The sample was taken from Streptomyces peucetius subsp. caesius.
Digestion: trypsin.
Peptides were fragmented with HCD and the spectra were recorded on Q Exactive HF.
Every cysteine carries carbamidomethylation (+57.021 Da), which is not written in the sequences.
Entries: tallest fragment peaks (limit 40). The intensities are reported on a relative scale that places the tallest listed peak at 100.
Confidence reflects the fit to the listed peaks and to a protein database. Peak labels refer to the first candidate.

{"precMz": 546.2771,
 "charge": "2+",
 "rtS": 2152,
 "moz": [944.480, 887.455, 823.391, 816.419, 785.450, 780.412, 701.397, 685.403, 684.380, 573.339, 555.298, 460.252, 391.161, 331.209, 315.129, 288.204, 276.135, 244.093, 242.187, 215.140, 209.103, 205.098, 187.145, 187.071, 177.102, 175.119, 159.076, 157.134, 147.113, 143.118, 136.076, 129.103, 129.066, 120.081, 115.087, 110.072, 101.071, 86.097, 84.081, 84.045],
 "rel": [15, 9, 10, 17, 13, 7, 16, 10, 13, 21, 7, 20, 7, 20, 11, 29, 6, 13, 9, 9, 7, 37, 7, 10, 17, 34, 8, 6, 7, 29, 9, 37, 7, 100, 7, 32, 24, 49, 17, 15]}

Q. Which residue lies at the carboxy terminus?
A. That is arginine (R).

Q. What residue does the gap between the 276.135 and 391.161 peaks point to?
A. Gap of 115.026 observed, consistent with residue mass 115.027 for aspartate (D).

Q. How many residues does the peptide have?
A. Residues: 10.

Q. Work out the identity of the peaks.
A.
ion	m/z
y1 +R	175.119
y3 +GV	331.209
y4 +E	460.252
y5 +L	573.339
y6 +Q	701.397
y7 +D	816.419
y8 +A	887.455
y9 +G	944.480
b2 +FG	205.098
b3 +A	276.135
b4 +D	391.161
a2	177.102
internal GA	129.066
internal AD-CO	159.076
internal AD	187.071
internal DQ	244.093
internal ADQ	315.129
imm(E-H2O)	84.045
imm(L/I)	86.097
imm(Q)	101.071
imm(F)	120.081

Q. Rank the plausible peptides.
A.
#1 FGADQLEGVR, probability 99%

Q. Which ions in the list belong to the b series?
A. b2, b3 and b4.

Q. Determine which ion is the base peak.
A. The m/z 120.081 peak is imm(F), meaning the immonium ion of phenylalanine.

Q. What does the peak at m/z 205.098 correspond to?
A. The peak at m/z 205.098 comes from b2, that is, the first 2 residues (FG), charge 1+.